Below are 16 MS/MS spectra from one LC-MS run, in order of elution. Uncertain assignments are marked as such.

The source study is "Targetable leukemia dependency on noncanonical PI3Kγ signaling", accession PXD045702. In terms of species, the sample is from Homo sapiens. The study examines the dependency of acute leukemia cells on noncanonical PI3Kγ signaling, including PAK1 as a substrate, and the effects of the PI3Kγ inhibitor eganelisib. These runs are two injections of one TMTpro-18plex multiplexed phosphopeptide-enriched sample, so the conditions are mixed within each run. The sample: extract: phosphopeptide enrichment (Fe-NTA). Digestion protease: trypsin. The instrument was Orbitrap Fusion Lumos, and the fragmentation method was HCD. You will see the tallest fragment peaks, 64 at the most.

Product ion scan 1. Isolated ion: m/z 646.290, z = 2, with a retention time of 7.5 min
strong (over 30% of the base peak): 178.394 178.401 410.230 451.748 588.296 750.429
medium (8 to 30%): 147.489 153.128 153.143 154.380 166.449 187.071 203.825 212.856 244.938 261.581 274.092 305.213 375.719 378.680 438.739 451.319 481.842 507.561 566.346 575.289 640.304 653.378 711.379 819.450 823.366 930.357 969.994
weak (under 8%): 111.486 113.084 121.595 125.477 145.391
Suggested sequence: unidentified
Precursor neutral mass: 1290.565 Da

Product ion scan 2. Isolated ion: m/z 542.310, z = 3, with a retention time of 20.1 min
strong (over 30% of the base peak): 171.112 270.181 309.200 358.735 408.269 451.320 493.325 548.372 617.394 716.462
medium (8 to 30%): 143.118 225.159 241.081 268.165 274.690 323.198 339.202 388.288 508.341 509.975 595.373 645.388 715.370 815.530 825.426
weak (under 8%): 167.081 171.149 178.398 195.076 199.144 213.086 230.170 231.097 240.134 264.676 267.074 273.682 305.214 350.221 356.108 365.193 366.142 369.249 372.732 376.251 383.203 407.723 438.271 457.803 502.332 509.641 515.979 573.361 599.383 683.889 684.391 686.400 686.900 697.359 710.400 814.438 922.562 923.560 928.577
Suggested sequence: unidentified
Precursor neutral mass: 1623.908 Da

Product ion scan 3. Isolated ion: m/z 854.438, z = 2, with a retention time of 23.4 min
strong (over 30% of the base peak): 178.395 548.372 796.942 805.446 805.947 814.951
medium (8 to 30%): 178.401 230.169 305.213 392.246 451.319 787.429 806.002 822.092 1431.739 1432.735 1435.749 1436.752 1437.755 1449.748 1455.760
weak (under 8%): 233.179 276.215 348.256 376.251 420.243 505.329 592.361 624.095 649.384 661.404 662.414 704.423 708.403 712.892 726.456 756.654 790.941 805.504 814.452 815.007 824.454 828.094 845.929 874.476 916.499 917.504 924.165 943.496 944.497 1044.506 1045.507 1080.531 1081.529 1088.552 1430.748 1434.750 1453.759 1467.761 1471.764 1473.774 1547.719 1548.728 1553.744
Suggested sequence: (tmtpro)-SLSGSS(ph)PC(cam)PK(tmtpro) [0.90] or (tmtpro)-SLSGS(ph)SPC(cam)PK(tmtpro) [0.10]
Precursor neutral mass: 1706.861 Da | Order not fixed by the main ion series: S5-P7
Ion assignments, assuming the first:
451.319: y(1)
548.372: y(2)
708.403: y(3)
392.246: b(1)
505.329: b(2)
592.361: b(3)
649.384: b(4)
874.476: y(5)-H3PO4
305.213: intact tag

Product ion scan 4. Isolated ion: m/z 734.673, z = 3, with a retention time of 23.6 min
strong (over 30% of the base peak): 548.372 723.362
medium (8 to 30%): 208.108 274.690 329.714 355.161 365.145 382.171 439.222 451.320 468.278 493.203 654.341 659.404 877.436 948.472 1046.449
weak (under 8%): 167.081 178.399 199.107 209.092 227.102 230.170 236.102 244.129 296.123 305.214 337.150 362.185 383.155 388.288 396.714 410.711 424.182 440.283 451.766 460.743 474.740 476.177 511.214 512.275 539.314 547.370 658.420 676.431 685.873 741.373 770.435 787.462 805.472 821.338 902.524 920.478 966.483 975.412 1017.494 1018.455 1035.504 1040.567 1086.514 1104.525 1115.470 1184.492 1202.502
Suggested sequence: (tmtpro)-YADS(ph)PGASS(ph)PEQPK(tmtpro) [0.95]
Precursor neutral mass: 2200.997 Da | Order not fixed by the main ion series: P5-G6, S8-S9
Ion assignments:
451.320: y(1)
548.372: y(2)
274.690: y(2)²⁺
676.431: y(3)
805.472: y(4)
902.524: y(5)
451.766: y(5)²⁺
468.278: b(1)
539.314: b(2)
654.341: b(3)
821.338: b(4)
975.412: b(6)
1046.449: b(7)
658.420: y(3)-H2O
659.404: y(3)-NH3
787.462: y(4)-H2O
723.362: b(4)-H3PO4
877.436: b(6)-H3PO4
948.472: b(7)-H3PO4
1035.504: b(8)-H3PO4
1115.470: b(8)-H2O
1202.502: b(9)-H3PO4
440.283: a(1)
1018.455: a(7)
199.107: int(PE-CO)
209.092: int(PE-H2O)
227.102: int(PE)
337.150: int(PEQ-H2O)
355.161: int(PEQ)
305.214: intact tag

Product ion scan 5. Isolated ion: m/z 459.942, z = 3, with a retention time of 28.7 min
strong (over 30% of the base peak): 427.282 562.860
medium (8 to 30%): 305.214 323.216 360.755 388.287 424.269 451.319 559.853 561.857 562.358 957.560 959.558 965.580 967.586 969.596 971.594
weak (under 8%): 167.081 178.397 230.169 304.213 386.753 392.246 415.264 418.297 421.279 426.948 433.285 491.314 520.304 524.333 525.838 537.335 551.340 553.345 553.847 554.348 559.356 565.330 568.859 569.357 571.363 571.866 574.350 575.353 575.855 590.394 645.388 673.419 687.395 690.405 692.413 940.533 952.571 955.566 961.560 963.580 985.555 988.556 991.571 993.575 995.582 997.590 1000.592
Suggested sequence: unidentified
Precursor neutral mass: 1376.804 Da

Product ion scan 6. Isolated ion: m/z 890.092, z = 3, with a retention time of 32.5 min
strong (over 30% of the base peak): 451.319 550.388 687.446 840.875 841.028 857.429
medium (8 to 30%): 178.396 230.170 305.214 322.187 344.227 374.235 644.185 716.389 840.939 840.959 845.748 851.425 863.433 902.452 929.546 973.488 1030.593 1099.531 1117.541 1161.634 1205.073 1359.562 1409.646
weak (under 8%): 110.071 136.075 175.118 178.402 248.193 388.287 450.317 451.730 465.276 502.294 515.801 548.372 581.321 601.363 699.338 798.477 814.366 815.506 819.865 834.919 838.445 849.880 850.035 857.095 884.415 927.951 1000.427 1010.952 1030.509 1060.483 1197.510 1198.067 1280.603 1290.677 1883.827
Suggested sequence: (tmtpro)-S(ph)QVNGEAGSYEMTNQHVK(tmtpro) with an M+1 precursor [0.90]
Precursor neutral mass: 2667.254 Da (M+1 peak) | Order not fixed by the main ion series: S1-V3, G5-E6, A7-Y10
Ion assignments:
451.319: y(1)
550.388: y(2)
687.446: y(3)
344.227: y(3)²⁺
815.506: y(4)
929.546: y(5)
465.276: y(5)²⁺
1030.593: y(6)
515.801: y(6)²⁺
1161.634: y(7)
581.321: y(7)²⁺
1290.677: y(8)
834.919: y(12)²⁺
927.951: y(14)²⁺
699.338: b(3)
798.477: y(4)-NH3
502.294: b(2)-H3PO4
601.363: b(3)-H3PO4
1197.510: b(9)-NH3
857.095: parent-H3PO4³⁺
110.071: imm(H)
136.075: imm(Y)
305.214: intact tag
857.429: parent-H3PO4³⁺ 13C

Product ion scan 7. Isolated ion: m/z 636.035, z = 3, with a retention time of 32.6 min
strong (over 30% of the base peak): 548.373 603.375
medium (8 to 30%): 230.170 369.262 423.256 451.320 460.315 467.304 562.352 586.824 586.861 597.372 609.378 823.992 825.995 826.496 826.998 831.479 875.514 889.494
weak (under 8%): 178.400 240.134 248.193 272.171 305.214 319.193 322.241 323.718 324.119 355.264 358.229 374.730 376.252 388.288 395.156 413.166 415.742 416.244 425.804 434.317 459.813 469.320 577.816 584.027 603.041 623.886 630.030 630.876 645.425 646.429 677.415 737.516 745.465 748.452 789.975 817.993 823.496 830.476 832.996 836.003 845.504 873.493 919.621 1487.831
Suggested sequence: (tmtpro)-K(tmtpro)LS(ph)PDEPK(tmtpro) [0.40] or (tmtpro)-K(tmtpro)LPS(ph)DEPK(tmtpro) [0.10] or another sequence or form [0.50]
Precursor neutral mass: 1905.083 Da
Ion assignments, assuming the first:
451.320: y(1)
548.373: y(2)
677.415: y(3)
889.494: y(5)
737.516: b(1)
369.262: b(1)²⁺
425.804: b(2)²⁺
919.621: b(3)-H3PO4
460.315: b(3)-H3PO4²⁺
630.876: b(6)-H3PO4²⁺
603.375: parent-H3PO4³⁺
630.030: parent-H2O³⁺
305.214: intact tag

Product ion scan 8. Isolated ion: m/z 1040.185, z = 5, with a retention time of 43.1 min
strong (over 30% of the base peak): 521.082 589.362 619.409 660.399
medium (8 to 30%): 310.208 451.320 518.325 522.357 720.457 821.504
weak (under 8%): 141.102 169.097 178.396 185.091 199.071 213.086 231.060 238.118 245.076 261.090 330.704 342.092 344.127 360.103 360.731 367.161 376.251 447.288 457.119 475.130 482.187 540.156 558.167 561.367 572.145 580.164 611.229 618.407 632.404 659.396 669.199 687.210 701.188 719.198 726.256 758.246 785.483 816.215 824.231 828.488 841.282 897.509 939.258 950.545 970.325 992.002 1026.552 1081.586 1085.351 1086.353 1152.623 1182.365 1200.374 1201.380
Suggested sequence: unassigned
Precursor neutral mass: 5195.889 Da

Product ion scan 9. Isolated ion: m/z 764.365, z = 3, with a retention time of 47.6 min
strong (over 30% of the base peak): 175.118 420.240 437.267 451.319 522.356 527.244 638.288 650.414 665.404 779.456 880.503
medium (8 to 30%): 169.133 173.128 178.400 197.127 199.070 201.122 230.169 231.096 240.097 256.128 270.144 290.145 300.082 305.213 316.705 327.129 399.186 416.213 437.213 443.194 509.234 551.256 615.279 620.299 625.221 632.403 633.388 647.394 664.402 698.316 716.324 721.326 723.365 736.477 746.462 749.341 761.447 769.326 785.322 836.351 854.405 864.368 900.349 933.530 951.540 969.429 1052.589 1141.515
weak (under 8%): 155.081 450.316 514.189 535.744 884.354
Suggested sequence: no reliable match
Precursor neutral mass: 2290.073 Da

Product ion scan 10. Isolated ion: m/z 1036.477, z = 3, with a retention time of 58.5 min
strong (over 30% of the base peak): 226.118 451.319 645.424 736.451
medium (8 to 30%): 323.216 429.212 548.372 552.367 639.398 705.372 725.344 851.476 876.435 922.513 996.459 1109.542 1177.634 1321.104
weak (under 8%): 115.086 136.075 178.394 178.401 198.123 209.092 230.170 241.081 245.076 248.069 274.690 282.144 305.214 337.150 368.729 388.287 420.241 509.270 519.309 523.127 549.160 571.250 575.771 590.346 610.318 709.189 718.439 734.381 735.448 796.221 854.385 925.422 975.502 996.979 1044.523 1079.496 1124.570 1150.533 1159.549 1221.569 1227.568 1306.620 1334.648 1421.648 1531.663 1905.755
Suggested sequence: (ac)-AEPQPPSGGLTDEAALSC(cam)C(cam)SDADPSTK(tmtpro) [0.90]
Precursor neutral mass: 3106.409 Da | Order not fixed by the main ion series: A1-L16, S17-C19, S20-D21
Ion assignments:
451.319: y(1)
552.367: y(2)
639.398: y(3)
736.451: y(4)
368.729: y(4)²⁺
851.476: y(5)
922.513: y(6)
1124.570: y(8)
1531.663: y(11)
718.439: y(4)-H2O
282.144: int(PPS)
509.270: int(PPSGGL)
523.127: int(C(cam)C(cam)SD)
305.214: intact tag

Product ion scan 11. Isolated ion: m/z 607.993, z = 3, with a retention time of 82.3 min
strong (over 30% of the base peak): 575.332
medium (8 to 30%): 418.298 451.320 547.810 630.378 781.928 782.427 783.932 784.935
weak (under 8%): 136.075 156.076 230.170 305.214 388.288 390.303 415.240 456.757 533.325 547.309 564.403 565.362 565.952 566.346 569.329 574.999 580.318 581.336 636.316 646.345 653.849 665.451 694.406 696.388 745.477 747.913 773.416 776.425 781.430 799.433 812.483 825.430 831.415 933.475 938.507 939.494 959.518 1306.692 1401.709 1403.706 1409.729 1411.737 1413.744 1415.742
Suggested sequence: no confident match
Precursor neutral mass: 1820.957 Da

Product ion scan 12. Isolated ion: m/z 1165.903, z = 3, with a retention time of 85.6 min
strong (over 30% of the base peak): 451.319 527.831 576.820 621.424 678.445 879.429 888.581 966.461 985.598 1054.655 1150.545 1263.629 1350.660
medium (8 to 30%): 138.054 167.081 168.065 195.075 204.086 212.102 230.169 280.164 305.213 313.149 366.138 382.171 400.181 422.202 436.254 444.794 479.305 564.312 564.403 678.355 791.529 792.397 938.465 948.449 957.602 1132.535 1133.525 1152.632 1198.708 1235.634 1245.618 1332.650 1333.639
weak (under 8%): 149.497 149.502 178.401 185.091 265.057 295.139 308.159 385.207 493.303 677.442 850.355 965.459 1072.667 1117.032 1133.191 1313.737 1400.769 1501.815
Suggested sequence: (tmtpro)-MQNNSSPSISPNTSFTSDGSPS(ph)PLGGIK(tmtpro) [0.99]
Precursor neutral mass: 3494.687 Da | Order not fixed by the main ion series: P7-S8, P11-S20, P21-S22
Ion assignments:
451.319: y(1)
564.403: y(2)
621.424: y(3)
678.445: y(4)
791.529: y(5)
888.581: y(6)
444.794: y(6)²⁺
1152.632: y(8)
576.820: y(8)²⁺
1117.032: y(19)²⁺
436.254: b(1)
564.312: b(2)
678.355: b(3)
792.397: b(4)
879.429: b(5)
966.461: b(6)
1150.545: b(8)
1263.629: b(9)
1350.660: b(10)
957.602: y(7)-H3PO4
479.305: y(7)-H3PO4²⁺
1054.655: y(8)-H3PO4
527.831: y(8)-H3PO4²⁺
1198.708: y(10)-H3PO4
1313.737: y(11)-H3PO4
1400.769: y(12)-H3PO4
1501.815: y(13)-H3PO4
948.449: b(6)-H2O
1132.535: b(8)-H2O
1133.525: b(8)-NH3
1245.618: b(9)-H2O
1332.650: b(10)-H2O
1333.639: b(10)-NH3
938.465: a(6)
1235.634: a(9)
167.081: int(SP-H2O)
185.091: int(SP)
212.102: int(PN)
265.057: int(PS(ph))
295.139: int(PNT-H2O)
313.149: int(PNT)
385.207: int(SPSI)
400.181: int(SPNT)
305.213: intact tag

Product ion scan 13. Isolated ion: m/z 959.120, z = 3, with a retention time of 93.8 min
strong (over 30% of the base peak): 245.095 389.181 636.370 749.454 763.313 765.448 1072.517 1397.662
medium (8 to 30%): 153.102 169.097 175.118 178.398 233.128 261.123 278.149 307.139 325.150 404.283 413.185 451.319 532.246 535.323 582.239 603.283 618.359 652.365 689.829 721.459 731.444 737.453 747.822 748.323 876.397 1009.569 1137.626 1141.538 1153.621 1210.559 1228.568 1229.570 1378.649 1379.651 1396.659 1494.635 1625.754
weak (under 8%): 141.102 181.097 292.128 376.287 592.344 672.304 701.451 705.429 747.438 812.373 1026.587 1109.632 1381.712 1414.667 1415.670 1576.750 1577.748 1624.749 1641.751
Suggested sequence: (tmtpro)-VMTIPYQPM(ox)PASS(ph)PVIC(cam)AGGQDR [0.90] or (tmtpro)-VMTIPYQPM(ox)PAS(ph)SPVIC(cam)AGGQDR [0.05]
Precursor neutral mass: 2874.338 Da | Order not fixed by the main ion series: P5-Y6, P8-M9, P10-S13, P14-V15, G19-D22
Ion assignments, assuming the first:
175.118: y(1)
532.246: y(5)
603.283: y(6)
763.313: y(7)
876.397: y(8)
1072.517: y(10)
1494.635: y(14)
747.822: y(14)²⁺
404.283: b(1)
535.323: b(2)
636.370: b(3)
749.454: b(4)
1009.569: b(6)
1137.626: b(7)
1381.712: b(9)
1141.538: y(11)-H3PO4
1228.568: y(12)-H3PO4
1396.659: y(14)-H3PO4
618.359: b(3)-H2O
731.444: b(4)-H2O
376.287: a(1)
721.459: a(4)
1109.632: a(7)
141.102: int(PA-CO)
169.097: int(PA)
233.128: int(PY-CO)
245.095: int(PM(ox))
261.123: int(PY)
292.128: int(YQ)
389.181: int(PYQ)
413.185: int(PM(ox)PA)
748.323: y(14)²⁺ 13C
1229.570: y(12)-H3PO4 13C
1397.662: y(14)-H3PO4 13C

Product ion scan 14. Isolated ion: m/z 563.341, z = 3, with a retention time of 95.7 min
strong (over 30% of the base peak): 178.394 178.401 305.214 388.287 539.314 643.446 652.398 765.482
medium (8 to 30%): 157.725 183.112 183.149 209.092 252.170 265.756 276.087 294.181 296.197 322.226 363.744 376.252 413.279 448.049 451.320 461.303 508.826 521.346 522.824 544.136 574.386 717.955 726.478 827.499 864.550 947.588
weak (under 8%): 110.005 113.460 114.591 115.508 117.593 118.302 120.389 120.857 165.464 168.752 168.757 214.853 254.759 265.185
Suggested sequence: no confident match
Precursor neutral mass: 1687.001 Da

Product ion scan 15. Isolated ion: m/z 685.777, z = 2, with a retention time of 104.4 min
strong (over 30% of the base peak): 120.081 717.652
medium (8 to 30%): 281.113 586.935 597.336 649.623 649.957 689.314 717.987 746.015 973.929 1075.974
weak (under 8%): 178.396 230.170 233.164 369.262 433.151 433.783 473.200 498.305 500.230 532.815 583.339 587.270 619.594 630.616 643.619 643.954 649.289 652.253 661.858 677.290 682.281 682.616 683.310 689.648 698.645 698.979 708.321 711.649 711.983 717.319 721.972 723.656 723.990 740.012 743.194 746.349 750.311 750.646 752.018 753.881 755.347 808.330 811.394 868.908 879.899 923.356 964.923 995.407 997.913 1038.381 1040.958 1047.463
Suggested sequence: no confident match
Precursor neutral mass: 1369.539 Da

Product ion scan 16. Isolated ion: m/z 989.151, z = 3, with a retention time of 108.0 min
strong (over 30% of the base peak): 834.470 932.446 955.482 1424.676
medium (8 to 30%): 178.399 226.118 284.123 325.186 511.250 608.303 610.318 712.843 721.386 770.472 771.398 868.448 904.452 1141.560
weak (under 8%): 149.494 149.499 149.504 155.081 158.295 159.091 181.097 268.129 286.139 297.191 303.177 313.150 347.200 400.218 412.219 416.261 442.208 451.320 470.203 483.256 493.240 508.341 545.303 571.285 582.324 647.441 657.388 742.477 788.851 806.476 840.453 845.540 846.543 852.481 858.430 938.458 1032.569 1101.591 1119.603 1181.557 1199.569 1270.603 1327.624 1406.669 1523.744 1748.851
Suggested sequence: (tmtpro)-SM(ox)S(ph)LIPTSPQVPGEWPSPEELGAR [0.75] or (tmtpro)-S(ph)M(ox)SLIPTSPQVPGEWPSPEELGAR [0.25]
Precursor neutral mass: 2964.431 Da
Ion assignments, assuming the first:
303.177: y(3)
416.261: y(4)
545.303: y(5)
771.398: y(7)
858.430: y(8)
955.482: y(9)
1141.560: y(10)
571.285: y(10)²⁺
1270.603: y(11)
1327.624: y(12)
1424.676: y(13)
712.843: y(13)²⁺
1523.744: y(14)
1748.851: y(16)
932.446: b(5)
938.458: y(9)-NH3
1406.669: y(13)-H2O
608.303: b(3)-H3PO4
721.386: b(4)-H3PO4
834.470: b(5)-H3PO4
868.448: b(5)-CH4SO
1032.569: b(7)-H3PO4
1119.603: b(8)-H3PO4
1199.569: b(8)-H2O
904.452: a(5)
155.081: int(PG)
226.118: int(PQ)
268.129: int(PTS-H2O)
284.123: int(PGE)
286.139: int(PTS)
313.150: int(SPQ)
325.186: int(PQV)
412.219: int(SPQV)
470.203: int(PGEW)
511.250: int(PTSPQ)
610.318: int(PTSPQV)
159.091: imm(W)